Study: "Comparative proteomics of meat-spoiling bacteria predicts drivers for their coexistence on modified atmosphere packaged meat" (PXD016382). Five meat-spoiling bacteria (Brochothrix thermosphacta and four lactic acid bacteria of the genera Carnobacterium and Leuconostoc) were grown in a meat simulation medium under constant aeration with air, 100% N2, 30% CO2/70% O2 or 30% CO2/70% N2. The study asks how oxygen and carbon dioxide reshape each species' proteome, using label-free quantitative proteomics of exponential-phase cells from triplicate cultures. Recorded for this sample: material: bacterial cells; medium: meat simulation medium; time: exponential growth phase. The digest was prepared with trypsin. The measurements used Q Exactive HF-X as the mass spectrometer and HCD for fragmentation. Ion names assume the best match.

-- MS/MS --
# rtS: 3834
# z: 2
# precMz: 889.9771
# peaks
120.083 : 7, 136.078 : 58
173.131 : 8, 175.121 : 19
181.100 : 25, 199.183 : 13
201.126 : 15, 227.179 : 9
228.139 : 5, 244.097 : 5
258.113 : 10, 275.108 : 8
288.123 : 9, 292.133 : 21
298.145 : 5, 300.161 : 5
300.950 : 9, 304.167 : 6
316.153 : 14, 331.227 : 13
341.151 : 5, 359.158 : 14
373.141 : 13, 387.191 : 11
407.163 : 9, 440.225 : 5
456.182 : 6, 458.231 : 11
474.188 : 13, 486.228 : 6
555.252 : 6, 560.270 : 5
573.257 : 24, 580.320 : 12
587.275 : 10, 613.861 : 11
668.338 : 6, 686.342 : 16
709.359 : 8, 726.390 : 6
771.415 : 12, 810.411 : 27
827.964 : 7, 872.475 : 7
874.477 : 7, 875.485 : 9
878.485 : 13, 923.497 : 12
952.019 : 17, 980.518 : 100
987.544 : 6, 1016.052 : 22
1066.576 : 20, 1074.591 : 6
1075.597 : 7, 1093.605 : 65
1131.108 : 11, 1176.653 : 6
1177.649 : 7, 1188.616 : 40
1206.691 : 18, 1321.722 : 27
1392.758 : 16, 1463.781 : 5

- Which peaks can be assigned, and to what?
  - y1 +R, 175.121
- y2 +E, 304.167
- y4 +YL, 580.320
- y5 +E, 709.359
- y6 +T, 810.411
- y7 +L, 923.497
- y8 +G, 980.518
- y9 +L, 1093.605
- y10 +I, 1206.691
- y11 +D, 1321.722
- y12 +A, 1392.758
- y13 +A, 1463.781
- b2 +VT, 201.126
- b3 +D, 316.153
- b4 +A, 387.191
- b5 +A, 458.231
- b6 +D, 573.257
- b7 +I, 686.342
- y9-H2O, 1075.597
- b3-H2O, 298.145
- b5-H2O, 440.225
- b6-H2O, 555.252
- b7-H2O, 668.338
- a2, 173.131
- internal IL-CO, 199.183
- internal IL, 227.179
- internal DAA, 258.113
- internal TDA, 288.123
- internal ADI, 300.161
- internal TDAA, 359.158
- internal DAAD, 373.141
- imm. Y, 136.078

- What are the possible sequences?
  VTDAADILGLTEYLER - firm, 99%